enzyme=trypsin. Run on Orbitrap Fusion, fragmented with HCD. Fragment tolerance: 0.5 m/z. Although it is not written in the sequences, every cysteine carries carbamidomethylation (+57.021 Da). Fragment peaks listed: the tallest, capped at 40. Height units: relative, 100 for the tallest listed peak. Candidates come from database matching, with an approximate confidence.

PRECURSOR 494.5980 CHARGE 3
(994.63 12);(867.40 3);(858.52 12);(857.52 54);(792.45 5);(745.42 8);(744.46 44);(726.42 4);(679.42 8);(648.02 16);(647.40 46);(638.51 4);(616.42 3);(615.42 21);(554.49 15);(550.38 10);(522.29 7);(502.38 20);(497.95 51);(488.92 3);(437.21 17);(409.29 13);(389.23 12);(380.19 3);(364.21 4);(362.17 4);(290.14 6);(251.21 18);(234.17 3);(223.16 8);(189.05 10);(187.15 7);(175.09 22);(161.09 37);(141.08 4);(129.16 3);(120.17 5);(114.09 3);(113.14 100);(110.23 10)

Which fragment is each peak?
y1 (175.09); y2 (290.14); y3 (389.23); y4 (502.38); y5 (615.42); y6 (744.46); y7 (857.52); y8 (994.63); y8++ (497.95); y9++ (554.49); y11++ (647.40); b2 (189.05); b8 (867.40); y6-H2O (726.42); y11-H2O++ (638.51); a2 (161.09); Imm-H (110.23); y5 M+1 (616.42); y6 M+1 (745.42); y7 M+1 (858.52)

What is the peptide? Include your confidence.
GMGELHLEILVDR
How sure: high

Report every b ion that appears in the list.
b2 and b8.

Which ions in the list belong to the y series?
y1, y2, y3, y4, y5, y6, y7, y8, y9 and y11.